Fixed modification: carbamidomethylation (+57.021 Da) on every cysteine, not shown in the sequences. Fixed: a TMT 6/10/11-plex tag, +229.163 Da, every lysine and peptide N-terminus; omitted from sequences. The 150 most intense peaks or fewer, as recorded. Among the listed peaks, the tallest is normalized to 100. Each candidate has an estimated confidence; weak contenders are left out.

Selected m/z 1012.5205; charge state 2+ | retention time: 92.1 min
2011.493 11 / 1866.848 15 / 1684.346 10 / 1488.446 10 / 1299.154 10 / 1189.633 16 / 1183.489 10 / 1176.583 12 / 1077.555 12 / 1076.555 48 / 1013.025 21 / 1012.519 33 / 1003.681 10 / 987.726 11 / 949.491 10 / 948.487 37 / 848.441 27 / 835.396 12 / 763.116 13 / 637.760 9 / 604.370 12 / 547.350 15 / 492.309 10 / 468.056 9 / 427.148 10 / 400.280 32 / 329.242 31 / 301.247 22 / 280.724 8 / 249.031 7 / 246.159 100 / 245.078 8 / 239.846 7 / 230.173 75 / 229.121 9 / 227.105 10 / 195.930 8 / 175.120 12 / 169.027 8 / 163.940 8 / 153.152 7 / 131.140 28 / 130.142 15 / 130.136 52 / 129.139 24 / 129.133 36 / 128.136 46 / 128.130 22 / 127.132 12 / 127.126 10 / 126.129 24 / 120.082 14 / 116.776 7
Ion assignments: 175.120 is y1; 246.159 is y2; 835.396 is y7; 948.487 is y8; 1176.583 is y10; 329.242 is b1; 400.280 is b2; 547.350 is b3; 604.370 is b4; 848.441 is b6; 1076.555 is b8; 1189.633 is b9; 301.247 is a1; 1012.519 is p++; 227.105 is internal PE; 229.121 is internal DI; 245.078 is internal ED; 120.082 is imm. F; 230.173 is tag ion; 126.129 is reporter ion; 127.126 is reporter ion; 127.132 is reporter ion; 128.130 is reporter ion; 128.136 is reporter ion; 129.133 is reporter ion; 129.139 is reporter ion; 130.136 is reporter ion; 130.142 is reporter ion; 131.140 is reporter ion; 949.491 is y8 isotope; 1013.025 is p++ isotope; 1077.555 is b8 isotope
Possible peptides:
  VAFGEDIDLPETFDAR - near certain
PTMs: only the fixed ones
Molecular formula: C88[13C]4H139N20[15N]O30
Calculated monoisotopic mass: 2023.0101 Da
Precursor error: +8.1 ppm
Explained intensity: 81%
From protein: Cathepsin B (Ctsb, P10605)
Precursor neutral mass: 2023.026 Da
Residues whose order the peaks leave open: E5-D6, I7-D8, P10-D14

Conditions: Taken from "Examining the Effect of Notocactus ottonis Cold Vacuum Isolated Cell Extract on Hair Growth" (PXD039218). Skin proteins extracted, FASP trypsin digestion, TMT 10-plex labelling, basic pH reversed-phase stage-tip fractionation into 12 fractions, LC-MS/MS on Q Exactive. Conditions of this sample: organism: Mus musculus; material: skin; treatment: vehicle (propylene glycol, ethanol, water); time: 1 week; fraction: 4. The enzyme used for digestion was trypsin. Fragmentation by HCD; spectra measured on Q Exactive.